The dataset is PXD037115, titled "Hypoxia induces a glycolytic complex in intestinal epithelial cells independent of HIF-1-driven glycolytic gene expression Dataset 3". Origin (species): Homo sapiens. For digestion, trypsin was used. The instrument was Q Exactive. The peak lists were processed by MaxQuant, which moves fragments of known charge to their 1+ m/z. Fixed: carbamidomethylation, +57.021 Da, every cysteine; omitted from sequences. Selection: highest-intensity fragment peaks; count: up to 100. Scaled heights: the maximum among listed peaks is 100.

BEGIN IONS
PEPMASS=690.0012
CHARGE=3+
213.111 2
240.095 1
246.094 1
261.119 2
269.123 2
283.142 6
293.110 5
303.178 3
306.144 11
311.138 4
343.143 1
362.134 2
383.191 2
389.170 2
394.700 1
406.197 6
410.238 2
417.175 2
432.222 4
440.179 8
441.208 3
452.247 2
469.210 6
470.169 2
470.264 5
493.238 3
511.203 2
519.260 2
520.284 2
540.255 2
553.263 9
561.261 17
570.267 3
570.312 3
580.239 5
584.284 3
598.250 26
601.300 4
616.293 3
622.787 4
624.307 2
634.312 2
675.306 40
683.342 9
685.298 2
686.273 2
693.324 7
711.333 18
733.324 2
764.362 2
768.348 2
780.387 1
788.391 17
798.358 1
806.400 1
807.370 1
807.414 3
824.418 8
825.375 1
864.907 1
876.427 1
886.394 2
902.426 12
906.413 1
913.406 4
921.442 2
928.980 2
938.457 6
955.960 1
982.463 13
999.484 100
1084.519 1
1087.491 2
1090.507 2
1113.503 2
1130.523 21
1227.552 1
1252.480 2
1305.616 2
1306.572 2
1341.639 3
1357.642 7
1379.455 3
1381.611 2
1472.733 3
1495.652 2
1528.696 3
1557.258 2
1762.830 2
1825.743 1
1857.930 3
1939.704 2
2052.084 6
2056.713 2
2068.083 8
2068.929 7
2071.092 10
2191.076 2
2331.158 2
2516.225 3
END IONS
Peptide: SAFYEILNMPNLNEEQR
Probability: 99%
Could also be: none in contention
Modifications: none
Elemental formula: C90H138N24O30S
Precursor error: +4.2 ppm
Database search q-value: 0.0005
Protein match: Immunoglobulin G-binding protein A (spa, P38507)
Residues: 106-122
Specificity: one end was not made by the enzyme
Residues the ladder does not order: S1-F3, Q16-R17
Matched peaks: y2+ (303.18); y3+ (432.22); y4+ (561.26); y5+ (675.31); y6+ (788.39); y6++ (394.70); y7+ (902.43); y8+ (999.48); y9+ (1130.52); y10++ (622.79); y11+ (1357.64); y14+ (1762.83); b3+ (306.14); b4+ (469.21); b5+ (598.25); b6+ (711.33); b7+ (824.42); b8+ (938.46); y8-NH3+ (982.46); y9-NH3+ (1113.50); y10-NH3+ (1227.55); b5-H2O+ (580.24); b6-H2O+ (693.32); b7-H2O+ (806.40); b8-NH3+ (921.44); a6+ (683.34); internal-FY-CO (283.14); internal-FY (311.14); internal-NMP (343.14); internal-YEI (406.20); internal-FYE (440.18); internal-FYEI (553.26)